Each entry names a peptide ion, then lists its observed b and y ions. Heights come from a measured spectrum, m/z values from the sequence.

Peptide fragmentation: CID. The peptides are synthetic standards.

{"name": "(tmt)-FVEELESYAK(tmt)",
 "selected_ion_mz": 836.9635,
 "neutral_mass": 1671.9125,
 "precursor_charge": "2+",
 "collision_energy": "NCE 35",
 "x": [376.2757, 377.2386, 447.3128, 476.3070, 605.3496, 610.3762, 697.4082, 734.3922, 826.4508, 847.4763, 939.5349, 976.5189, 1063.5509, 1068.5775, 1197.6200, 1226.6143, 1296.6885, 1297.6514],
 "I": [38, 53, 39, 37, 58, 31, 93, 100, 28, 36, 64, 75, 28, 49, 54, 11, 46, 47],
 "assignment": ["y1+", "b1+", "y2+", "b2+", "b3+", "y3+", "y4+", "b4+", "y5+", "b5+", "y6+", "b6+", "b7+", "y7+", "y8+", "b8+", "y9+", "b9+"]}

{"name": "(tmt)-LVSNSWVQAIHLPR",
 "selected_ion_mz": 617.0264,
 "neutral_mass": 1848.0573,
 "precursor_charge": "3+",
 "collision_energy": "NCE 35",
 "x": [261.6610, 272.1717, 318.2030, 343.2543, 353.7216, 385.2558, 417.7509, 442.3227, 467.2851, 522.3147, 529.3547, 560.3247, 603.8408, 635.3987, 643.3976, 660.8622, 704.3782, 706.4359, 730.4297, 732.9117, 753.9124, 789.4537, 834.4944, 837.9801, 916.5090, 933.5629, 1015.5774, 1143.6360, 1214.6731, 1327.7572],
 "I": [17, 33, 5, 17, 7, 45, 33, 19, 21, 100, 14, 17, 45, 57, 29, 10, 7, 79, 71, 50, 24, 71, 90, 33, 62, 29, 31, 5, 10, 14],
 "assignment": ["y4++", "y2+", "y5++", "b1+", "y6++", "y3+", "y7++", "b2+", "y8++", "y4+", "b3+", "y9++", "y10++", "y5+", "b4+", "y11++", "y12++", "y6+", "b5+", "b11++", "y13++", "b12++", "y7+", "b13++", "b6+", "y8+", "b7+", "b8+", "b9+", "b10+"]}

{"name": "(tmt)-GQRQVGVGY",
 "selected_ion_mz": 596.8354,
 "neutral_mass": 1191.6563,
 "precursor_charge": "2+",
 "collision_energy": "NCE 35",
 "x": [182.0812, 239.1026, 287.1917, 338.1711, 350.2086, 395.1925, 399.7428, 415.2502, 428.2535, 477.7878, 494.2609, 506.2985, 571.3514, 622.3195, 699.4099, 778.4206, 798.4783, 855.4998, 906.4792, 954.5682, 1011.5897],
 "I": [9, 28, 7, 5, 23, 2, 24, 14, 86, 100, 6, 75, 22, 2, 7, 9, 14, 23, 6, 13, 6],
 "assignment": ["y1+", "y2+", "b1+", "y3+", "b4++", "y4+", "b5++", "b2+", "b6++", "b7++", "y5+", "b8++", "b3+", "y6+", "b4+", "y7+", "b5+", "b6+", "y8+", "b7+", "b8+"]}

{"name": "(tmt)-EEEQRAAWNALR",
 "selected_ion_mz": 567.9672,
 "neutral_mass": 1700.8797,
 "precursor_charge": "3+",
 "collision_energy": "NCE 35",
 "x": [175.1190, 359.2401, 451.2325, 473.2831, 479.2725, 486.7510, 488.2554, 522.2696, 543.3018, 607.8231, 615.3093, 617.2980, 659.3624, 672.3444, 707.8492, 730.3995, 745.3566, 764.3913, 801.4366],
 "I": [5, 7, 10, 8, 2, 3, 15, 5, 100, 16, 3, 49, 9, 34, 28, 8, 3, 25, 12],
 "assignment": ["y1+", "y3+", "b5++", "y4+", "y8++", "b6++", "b2+", "b7++", "y9++", "y10++", "b8++", "b3+", "y5+", "y11++", "b10++", "y6+", "b4+", "b11++", "y7+"]}

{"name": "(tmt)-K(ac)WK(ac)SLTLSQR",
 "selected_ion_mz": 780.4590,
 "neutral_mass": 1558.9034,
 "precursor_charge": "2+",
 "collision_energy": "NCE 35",
 "x": [303.1775, 390.2096, 400.2757, 503.2936, 529.3158, 585.8578, 586.3550, 604.3413, 629.3738, 717.4254, 756.4606, 804.4574, 843.4926, 956.5767, 974.5629, 1057.6244, 1160.6422, 1170.7084, 1257.7405, 1385.7991],
 "I": [3, 11, 66, 13, 11, 2, 29, 30, 4, 17, 56, 40, 34, 29, 44, 34, 100, 13, 10, 7],
 "assignment": ["y2+", "y3+", "b1+", "y4+", "b6++", "b7++", "b2+", "y5+", "b8++", "y6+", "b3+", "y7+", "b4+", "b5+", "y8+", "b6+", "y9+", "b7+", "b8+", "b9+"]}